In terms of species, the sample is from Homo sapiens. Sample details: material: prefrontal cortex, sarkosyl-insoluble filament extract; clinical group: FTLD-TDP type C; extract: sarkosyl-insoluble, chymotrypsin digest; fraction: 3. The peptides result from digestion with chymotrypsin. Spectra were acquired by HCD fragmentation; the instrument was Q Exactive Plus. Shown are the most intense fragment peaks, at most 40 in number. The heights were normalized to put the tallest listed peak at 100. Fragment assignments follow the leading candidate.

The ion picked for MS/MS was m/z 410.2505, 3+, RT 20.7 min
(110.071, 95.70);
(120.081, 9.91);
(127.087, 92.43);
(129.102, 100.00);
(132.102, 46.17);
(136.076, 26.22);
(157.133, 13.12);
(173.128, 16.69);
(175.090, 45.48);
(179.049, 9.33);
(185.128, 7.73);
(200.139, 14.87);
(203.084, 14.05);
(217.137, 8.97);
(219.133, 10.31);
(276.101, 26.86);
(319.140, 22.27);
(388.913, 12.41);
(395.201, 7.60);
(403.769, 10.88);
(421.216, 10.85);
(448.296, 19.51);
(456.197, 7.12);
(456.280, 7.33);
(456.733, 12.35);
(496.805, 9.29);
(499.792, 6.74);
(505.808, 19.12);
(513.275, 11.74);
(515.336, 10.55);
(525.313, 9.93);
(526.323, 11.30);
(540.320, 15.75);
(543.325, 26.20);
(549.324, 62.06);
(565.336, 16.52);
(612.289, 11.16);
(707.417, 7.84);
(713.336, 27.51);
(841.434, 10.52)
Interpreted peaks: 549.324 (b10++), 132.102 (y1), 448.296 (b8++), 505.808 (b9++), 565.336 (y10++), 540.320 (b10-H2O++), 403.769 (b7-H2O++), 219.133 (y2), 496.805 (b9-H2O++)
Best hit: VARKQKLADSL [0.90]
Modified residues: none | Elemental formula: C53H97N17O16 | Calculated mass: 1227.7299 Da | Mass error: -0.2 ppm | Explained intensity: 23% | Backbone bonds with an ion: 4 of 10 | Measured neutral mass: 1227.730 Da | Residues the ladder does not order: A2-A8